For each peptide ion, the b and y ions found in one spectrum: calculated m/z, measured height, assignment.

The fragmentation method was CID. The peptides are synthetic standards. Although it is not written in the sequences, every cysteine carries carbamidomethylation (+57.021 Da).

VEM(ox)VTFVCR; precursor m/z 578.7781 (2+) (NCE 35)
175.119 <4%> "y1"; 229.118 <13%> "b2"; 291.147 <1%> "y4²⁺"; 335.150 <34%> "y2"; 376.154 <35%> "b3"; 391.205 <1%> "y6²⁺"; 434.218 <41%> "y3"; 464.723 <80%> "y7²⁺"; 475.222 <33%> "b4"; 529.244 <17%> "y8²⁺"
581.286 <1%> "y4"; 682.334 <100%> "y5"; 723.338 <18%> "b6"; 781.403 <58%> "y6"; 822.407 <17%> "b7"; 928.438 <57%> "y7"; 982.437 <10%> "b8"; 1057.480 <1%> "y8"

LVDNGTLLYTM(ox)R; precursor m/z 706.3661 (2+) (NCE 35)
213.160 <4%> "b2"; 322.154 <7%> "y2"; 328.187 <6%> "b3"; 423.202 <47%> "y3"; 442.230 <5%> "b4"; 457.244 <1%> "y7²⁺"; 485.755 <1%> "y8²⁺"; 499.251 <4%> "b5"; 542.776 <3%> "y9²⁺"; 586.265 <100%> "y4"
600.290 <40%> "y10²⁺"; 600.299 <40%> "b6"; 649.824 <19%> "y11²⁺"; 699.349 <62%> "y5"; 713.383 <2%> "b7"; 812.433 <45%> "y6"; 826.467 <21%> "b8"; 913.481 <13%> "y7"; 970.503 <24%> "y8"; 989.530 <16%> "b9"
1084.546 <12%> "y9"; 1090.578 <2%> "b10"; 1199.573 <34%> "y10"; 1237.613 <2%> "b11"; 1298.641 <1%> "y11"

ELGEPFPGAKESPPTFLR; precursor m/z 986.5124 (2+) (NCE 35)
288.203 <1%> "y2"; 300.155 <1%> "b3"; 429.198 <2%> "b4"; 435.271 <1%> "y3"; 513.766 <1%> "b10²⁺"; 526.251 <1%> "b5"; 536.319 <1%> "y4"; 537.801 <1%> "y9²⁺"; 573.319 <1%> "y10²⁺"; 601.830 <1%> "y11²⁺"
633.372 <4%> "y5"; 650.356 <68%> "y12²⁺"; 670.330 <3%> "b13²⁺"; 673.319 <7%> "b6"; 718.856 <2%> "b14²⁺"; 723.891 <4%> "y13²⁺"; 730.425 <39%> "y6"; 769.380 <2%> "b15²⁺"; 770.372 <1%> "b7"; 772.417 <100%> "y14²⁺"
817.457 <31%> "y7"; 836.938 <4%> "y15²⁺"; 842.914 <2%> "b16²⁺"; 865.449 <28%> "y16²⁺"; 898.430 <5%> "b9"; 899.457 <3%> "b17²⁺"; 921.991 <32%> "y17²⁺"; 946.499 <29%> "y8"; 1026.526 <2%> "b10"; 1074.594 <20%> "y9"
1145.631 <7%> "y10"; 1155.568 <6%> "b11"; 1202.653 <9%> "y11"; 1242.600 <13%> "b12"; 1299.706 <92%> "y12"; 1339.653 <1%> "b13"; 1436.706 <1%> "b14"; 1446.774 <6%> "y13"; 1537.753 <1%> "b15"; 1543.827 <25%> "y14"
1672.869 <1%> "y15"; 1684.822 <1%> "b16"; 1729.891 <2%> "y16"; 1797.906 <3%> "b17"; 1842.975 <1%> "y17"

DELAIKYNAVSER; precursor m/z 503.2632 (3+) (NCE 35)
175.119 <1%> "y1"; 196.100 <1%> "y3²⁺"; 245.077 <27%> "b2"; 281.153 <1%> "y5²⁺"; 304.162 <1%> "y2"; 335.692 <1%> "b6²⁺"; 338.175 <1%> "y6²⁺"; 358.161 <16%> "b3"; 391.194 <15%> "y3"; 417.224 <1%> "b7²⁺"
419.706 <2%> "y7²⁺"; 429.198 <16%> "b4"; 474.245 <4%> "b8²⁺"; 483.754 <16%> "y8²⁺"; 490.262 <13%> "y4"; 509.764 <2%> "b9²⁺"; 540.296 <52%> "y9²⁺"; 542.282 <8%> "b5"; 559.298 <11%> "b10²⁺"; 561.299 <3%> "y5"
575.814 <83%> "y10²⁺"; 602.814 <1%> "b11²⁺"; 632.356 <100%> "y11²⁺"; 670.377 <1%> "b6"; 675.342 <1%> "y6"; 696.878 <1%> "y12²⁺"; 833.440 <1%> "b7"; 838.405 <1%> "y7"; 947.483 <1%> "b8"; 1018.520 <3%> "b9"

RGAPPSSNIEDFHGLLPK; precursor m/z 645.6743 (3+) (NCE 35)
191.614 <1%> "b4²⁺"; 214.130 <1%> "b2"; 240.140 <1%> "b5²⁺"; 244.166 <20%> "y2"; 264.181 <1%> "y5²⁺"; 283.656 <2%> "b6²⁺"; 285.167 <7%> "b3"; 327.172 <1%> "b7²⁺"; 332.711 <5%> "y6²⁺"; 357.250 <9%> "y3"
382.220 <4%> "b4"; 384.193 <5%> "b8²⁺"; 406.245 <11%> "y7²⁺"; 440.735 <14%> "b9²⁺"; 463.758 <9%> "y8²⁺"; 470.334 <2%> "y4"; 479.272 <1%> "b5"; 505.257 <5%> "b10²⁺"; 527.355 <21%> "y5"; 528.280 <14%> "y9²⁺"
562.770 <4%> "b11²⁺"; 566.305 <7%> "b6"; 584.822 <5%> "y10²⁺"; 636.304 <9%> "b12²⁺"; 641.843 <1%> "y11²⁺"; 653.337 <5%> "b7"; 664.414 <12%> "y6"; 685.359 <2%> "y12²⁺"; 704.834 <15%> "b13²⁺"; 728.875 <1%> "y13²⁺"
733.345 <17%> "b14²⁺"; 767.379 <31%> "b8"; 777.402 <2%> "y14²⁺"; 789.887 <56%> "b15²⁺"; 811.482 <19%> "y7"; 825.928 <4%> "y15²⁺"; 846.429 <100%> "b16²⁺"; 861.446 <2%> "y16²⁺"; 880.464 <10%> "b9"; 889.957 <1%> "y17²⁺"
894.955 <2%> "b17²⁺"; 926.509 <19%> "y8"; 1009.506 <5%> "b10"; 1055.552 <26%> "y9"; 1124.533 <9%> "b11"; 1168.636 <3%> "y10"; 1271.601 <4%> "b12"; 1282.679 <1%> "y11"; 1369.711 <1%> "y12"; 1408.660 <1%> "b13"
1456.743 <1%> "y13"

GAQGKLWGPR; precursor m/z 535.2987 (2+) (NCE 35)
175.119 <6%> "y1"; 221.624 <1%> "b5²⁺"; 257.124 <8%> "b3"; 272.172 <10%> "y2"; 278.166 <1%> "b6²⁺"; 314.146 <17%> "b4"; 329.193 <52%> "y3"; 371.206 <2%> "b7²⁺"; 378.729 <4%> "y6²⁺"; 407.240 <10%> "y7²⁺"
442.241 <13%> "b5"; 448.243 <2%> "b9²⁺"; 471.269 <34%> "y8²⁺"; 506.788 <12%> "y9²⁺"; 515.273 <77%> "y4"; 555.325 <26%> "b6"; 628.357 <100%> "y5"; 741.404 <30%> "b7"; 756.452 <23%> "y6"; 798.426 <8%> "b8"
813.473 <92%> "y7"; 895.478 <5%> "b9"; 941.532 <10%> "y8"

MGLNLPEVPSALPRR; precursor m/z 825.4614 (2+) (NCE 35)
302.153 <11%> "b3"; 331.220 <2%> "y2"; 398.743 <26%> "y7²⁺"; 416.196 <20%> "b4"; 428.273 <14%> "y3"; 448.277 <27%> "y8²⁺"; 529.280 <30%> "b5"; 541.357 <9%> "y4"; 561.325 <60%> "y10²⁺"; 612.394 <5%> "y5"
617.867 <31%> "y11²⁺"; 626.333 <9%> "b6"; 674.888 <44%> "y12²⁺"; 699.426 <6%> "y6"; 731.430 <36%> "y13²⁺"; 738.406 <15%> "b14²⁺"; 755.376 <26%> "b7"; 759.941 <24%> "y14²⁺"; 796.479 <100%> "y7"; 854.444 <26%> "b8"
895.547 <76%> "y8"; 1024.590 <6%> "y9"; 1038.529 <3%> "b10"; 1109.566 <4%> "b11"; 1121.643 <91%> "y10"; 1222.650 <8%> "b12"; 1234.727 <4%> "y11"; 1319.703 <2%> "b13"; 1348.770 <5%> "y12"; 1461.854 <1%> "y13"
1475.804 <35%> "b14"

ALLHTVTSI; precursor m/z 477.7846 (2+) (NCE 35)
185.128 <8%> "b2"; 218.139 <1%> "b4²⁺"; 219.134 <60%> "y2"; 298.213 <1%> "b3"; 318.197 <1%> "b6²⁺"; 320.182 <35%> "y3"; 329.182 <1%> "y6²⁺"; 368.721 <4%> "b7²⁺"; 385.724 <9%> "y7²⁺"; 412.237 <44%> "b8²⁺"
419.250 <9%> "y4"; 435.271 <8%> "b4"; 442.266 <8%> "y8²⁺"; 520.298 <4%> "y5"; 536.319 <4%> "b5"; 635.388 <56%> "b6"; 657.357 <6%> "y6"; 736.435 <100%> "b7"; 770.441 <25%> "y7"; 823.467 <63%> "b8"
883.525 <1%> "y8"

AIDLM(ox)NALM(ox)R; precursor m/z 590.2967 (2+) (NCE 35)
175.119 <7%> "y1"; 185.128 <9%> "b2"; 300.155 <39%> "b3"; 322.154 <39%> "y2"; 384.181 <10%> "y6²⁺"; 413.239 <17%> "b4"; 435.238 <65%> "y3"; 440.723 <29%> "y7²⁺"; 498.236 <100%> "y8²⁺"; 506.276 <27%> "y4"
554.778 <9%> "y9²⁺"; 560.275 <41%> "b5"; 620.318 <73%> "y5"; 674.318 <14%> "b6"; 745.355 <24%> "b7"; 767.354 <84%> "y6"; 858.439 <20%> "b8"; 880.438 <35%> "y7"; 995.465 <99%> "y8"; 1005.474 <26%> "b9"
1108.549 <1%> "y9"

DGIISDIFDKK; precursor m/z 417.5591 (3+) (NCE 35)
138.108 <1%> "y2²⁺"; 147.113 <1%> "y1"; 173.056 <3%> "b2"; 269.155 <2%> "y4²⁺"; 275.208 <4%> "y2"; 286.140 <17%> "b3"; 325.697 <3%> "y5²⁺"; 383.211 <3%> "y6²⁺"; 390.235 <6%> "y3"; 399.224 <22%> "b4"
426.727 <24%> "y7²⁺"; 483.269 <100%> "y8²⁺"; 486.256 <1%> "b5"; 537.303 <1%> "y4"; 539.811 <21%> "y9²⁺"; 568.322 <3%> "y10²⁺"; 601.283 <1%> "b6"; 650.387 <4%> "y5"; 714.367 <1%> "b7"; 765.414 <1%> "y6"
852.446 <1%> "y7"; 861.435 <1%> "b8"; 965.530 <1%> "y8"; 976.462 <1%> "b9"